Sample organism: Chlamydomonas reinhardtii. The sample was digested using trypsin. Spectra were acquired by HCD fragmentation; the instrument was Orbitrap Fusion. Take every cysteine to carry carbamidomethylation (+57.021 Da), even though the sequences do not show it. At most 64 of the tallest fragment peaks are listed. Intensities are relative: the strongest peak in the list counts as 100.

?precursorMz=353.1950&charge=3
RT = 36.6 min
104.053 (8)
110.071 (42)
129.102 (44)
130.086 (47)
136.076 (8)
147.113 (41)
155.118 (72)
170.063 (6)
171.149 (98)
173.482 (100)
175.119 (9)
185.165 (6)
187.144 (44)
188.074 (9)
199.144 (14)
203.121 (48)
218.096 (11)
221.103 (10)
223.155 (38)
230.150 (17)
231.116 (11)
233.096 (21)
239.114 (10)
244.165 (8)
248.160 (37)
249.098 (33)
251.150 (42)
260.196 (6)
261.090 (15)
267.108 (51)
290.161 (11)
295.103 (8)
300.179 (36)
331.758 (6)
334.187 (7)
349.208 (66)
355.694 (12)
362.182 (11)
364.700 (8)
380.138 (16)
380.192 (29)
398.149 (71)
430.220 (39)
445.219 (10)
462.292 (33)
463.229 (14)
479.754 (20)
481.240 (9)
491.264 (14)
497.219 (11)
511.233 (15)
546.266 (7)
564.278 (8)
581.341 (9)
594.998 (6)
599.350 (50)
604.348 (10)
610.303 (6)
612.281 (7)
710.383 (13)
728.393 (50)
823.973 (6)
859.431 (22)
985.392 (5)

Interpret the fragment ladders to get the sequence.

With m/z 353.1950 and charge 3+, the precursor has a neutral mass of 1056.563 Da.

y series, read from the C-terminus, starting from water plus a proton (19.018):
y1 147.113: +128.095 = K
y2 248.160: +101.047 = T
y3 349.208: +101.048 = T
y4 462.292: +113.084 = L/I
y5 599.350: +137.058 = H
y6 728.393: +129.043 = E
y7 859.431: +131.038 = M
MH+ - last y ion: 198.14 = perhaps V + V

Reading, N- to C-terminus: {198.14}MEHLTTK (unresolved stretches are given as masses). L is written for L/I.

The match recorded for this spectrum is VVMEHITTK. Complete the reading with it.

198.14: VV, 198.137 by calculation
The peptide's calculated mass is 1056.564 Da.

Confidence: near certain
Assigned peaks: 147.113 y1, 248.160 y2, 349.208 y3, 462.292 y4, 599.350 y5, 300.179 y5²⁺, 728.393 y6, 364.700 y6²⁺, 859.431 y7, 430.220 y7²⁺, 479.754 y8²⁺, 199.144 b2, 129.102 y1-H2O, 130.086 y1-NH3, 230.150 y2-H2O, 581.341 y5-H2O, 710.383 y6-H2O, 355.694 y6-H2O²⁺, 171.149 a2, 203.121 VM-CO internal, 223.155 HI-CO internal, 231.116 VM internal, 233.096 ME-CO internal, 239.114 EH-CO internal, 249.098 EH-H2O internal, 251.150 HI internal, 261.090 ME internal, 267.108 EH internal, 362.182 EHI-H2O internal, 380.138 MEH-H2O internal, 380.192 EHI internal, 398.149 MEH internal, 481.240 EHIT internal, 497.219 VMEH internal, 511.233 MEHI internal, 104.053 immonium M, 110.071 immonium H